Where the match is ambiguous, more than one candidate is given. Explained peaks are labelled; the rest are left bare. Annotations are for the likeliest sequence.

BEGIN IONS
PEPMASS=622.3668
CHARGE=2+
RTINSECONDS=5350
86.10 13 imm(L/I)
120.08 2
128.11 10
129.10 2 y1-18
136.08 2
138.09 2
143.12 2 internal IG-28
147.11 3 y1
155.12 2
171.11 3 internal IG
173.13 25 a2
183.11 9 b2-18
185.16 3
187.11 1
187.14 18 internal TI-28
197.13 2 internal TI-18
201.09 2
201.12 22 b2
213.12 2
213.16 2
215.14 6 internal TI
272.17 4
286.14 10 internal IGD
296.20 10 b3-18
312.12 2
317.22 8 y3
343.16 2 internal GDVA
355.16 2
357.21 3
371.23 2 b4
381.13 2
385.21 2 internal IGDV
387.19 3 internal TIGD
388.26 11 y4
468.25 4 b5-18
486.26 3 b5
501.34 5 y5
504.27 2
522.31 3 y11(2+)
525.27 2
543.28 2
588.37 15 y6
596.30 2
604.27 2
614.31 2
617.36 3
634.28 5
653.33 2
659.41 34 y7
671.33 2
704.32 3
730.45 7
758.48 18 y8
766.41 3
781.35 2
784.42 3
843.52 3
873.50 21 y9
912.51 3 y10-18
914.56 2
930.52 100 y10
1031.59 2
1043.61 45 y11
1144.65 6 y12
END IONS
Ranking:
1) VTIGDVASLAGLK, near certain
PTMs: none
Chemical formula: C55H98N14O18
Error: +0.6 ppm
Explained intensity: 82%
Cleavages seen: 11 of 12
Protein: Iron-sulfur cluster biosynthesis family protein (KIW84_035019, A0A9D4Y1R8)
Protein's organism: Pisum sativum

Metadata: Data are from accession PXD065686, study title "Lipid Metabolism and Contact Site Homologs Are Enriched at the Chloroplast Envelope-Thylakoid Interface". This one is from Lathyrus oleraceus. The sample: material: chloroplast membrane fraction; extract: sucrose gradient membrane fraction, in-gel tryptic digest. The peptides result from digestion with trypsin. Instrument = Orbitrap Eclipse.